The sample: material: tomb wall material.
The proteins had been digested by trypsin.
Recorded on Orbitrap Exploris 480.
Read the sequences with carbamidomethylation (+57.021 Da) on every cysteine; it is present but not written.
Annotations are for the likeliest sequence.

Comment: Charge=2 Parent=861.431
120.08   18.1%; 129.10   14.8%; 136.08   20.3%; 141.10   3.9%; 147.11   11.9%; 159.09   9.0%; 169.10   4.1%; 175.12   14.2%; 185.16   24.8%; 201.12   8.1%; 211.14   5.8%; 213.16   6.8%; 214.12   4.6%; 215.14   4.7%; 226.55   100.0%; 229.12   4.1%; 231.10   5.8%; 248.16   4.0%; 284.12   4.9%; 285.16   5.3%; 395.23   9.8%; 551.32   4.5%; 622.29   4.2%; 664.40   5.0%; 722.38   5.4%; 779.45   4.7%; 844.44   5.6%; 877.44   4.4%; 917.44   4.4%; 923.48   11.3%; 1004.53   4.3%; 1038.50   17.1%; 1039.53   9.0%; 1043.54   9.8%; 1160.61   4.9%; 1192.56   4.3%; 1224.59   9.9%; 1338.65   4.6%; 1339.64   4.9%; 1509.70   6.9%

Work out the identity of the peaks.
147.11,y1
248.16,y2
395.23,y3
551.32,y5
664.40,y6
923.48,y9
1038.50,y10
1224.59,y11
1338.65,y12
1509.70,y14
213.16,b2
129.10,y1-H2O
185.16,a2
285.16,internal-IGN
120.08,immonium F
159.09,immonium W
1339.64,y12 iso1

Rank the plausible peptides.
VIGNNWDGSDLGVFTK - 0.99

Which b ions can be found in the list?
b2.

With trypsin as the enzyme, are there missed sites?
Missed cleavages: none.

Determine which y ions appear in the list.
y1, y2, y3, y5, y6, y9, y10, y11, y12 and y14.

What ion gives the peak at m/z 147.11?
m/z 147.11 is identified as y1, representing the last residue (K), charge 1+.